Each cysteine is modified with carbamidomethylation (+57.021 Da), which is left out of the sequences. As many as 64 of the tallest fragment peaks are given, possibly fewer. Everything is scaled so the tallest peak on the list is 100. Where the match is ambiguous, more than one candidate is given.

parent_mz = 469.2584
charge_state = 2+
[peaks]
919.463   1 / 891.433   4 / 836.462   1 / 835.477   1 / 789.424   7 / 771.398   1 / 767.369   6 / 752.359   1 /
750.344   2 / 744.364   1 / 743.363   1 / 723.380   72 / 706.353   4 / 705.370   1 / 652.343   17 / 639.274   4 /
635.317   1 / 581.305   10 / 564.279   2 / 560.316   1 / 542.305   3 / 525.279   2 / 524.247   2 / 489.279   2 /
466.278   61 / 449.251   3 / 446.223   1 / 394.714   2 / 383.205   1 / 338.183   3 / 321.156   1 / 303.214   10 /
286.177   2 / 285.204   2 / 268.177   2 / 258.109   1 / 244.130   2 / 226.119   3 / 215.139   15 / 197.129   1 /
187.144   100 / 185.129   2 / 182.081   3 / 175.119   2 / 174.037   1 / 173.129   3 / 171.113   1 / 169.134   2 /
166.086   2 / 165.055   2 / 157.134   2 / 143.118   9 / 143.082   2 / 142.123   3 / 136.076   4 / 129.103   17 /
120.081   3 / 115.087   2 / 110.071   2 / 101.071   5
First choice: TIAADKRY 99%
Modifications: none
Calculated monoisotopic mass: 936.5029 Da
Intensity explained: 74%
Backbone bonds with an ion: 7 of 7
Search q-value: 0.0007
Neutral mass: 936.502 Da
Residues the ladder does not order: none
Assignments:
* 182.08 = y(1)
* 338.18 = y(2)
* 466.28 = y(3)
* 581.31 = y(4)
* 652.34 = y(5)
* 723.38 = y(6)
* 836.46 = y(7)
* 215.14 = b(2)
* 286.18 = b(3)
* 321.16 = y(2)-NH3
* 449.25 = y(3)-NH3
* 564.28 = y(4)-NH3
* 635.32 = y(5)-NH3
* 705.37 = y(6)-H2O
* 706.35 = y(6)-NH3
* 197.13 = b(2)-H2O
* 187.14 = a(2)
* 115.09 = int AA-CO
* 143.08 = int AA
* 157.13 = int IA-CO
* 185.13 = int IA
* 244.13 = int DK
* 258.11 = int AAD
* 285.20 = int KR
* 136.08 = imm(Y)

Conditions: The sample under study is from Caenorhabditis elegans. Recorded for this sample: strain: syp-4::ha(ie29); gfp::cosa-1(meIs8); genotype: HA-tagged SYP-4, GFP-tagged COSA-1; material: meiotic nuclei from germline; time: young adult (48 hours after L1); medium: peptone-enriched nematode growth medium with E. coli OP50; treatment: bait: anti-HA antibody (SYP-4::HA); extract: anti-HA immunoprecipitation, in-gel digestion. Cleaved with chymotrypsin.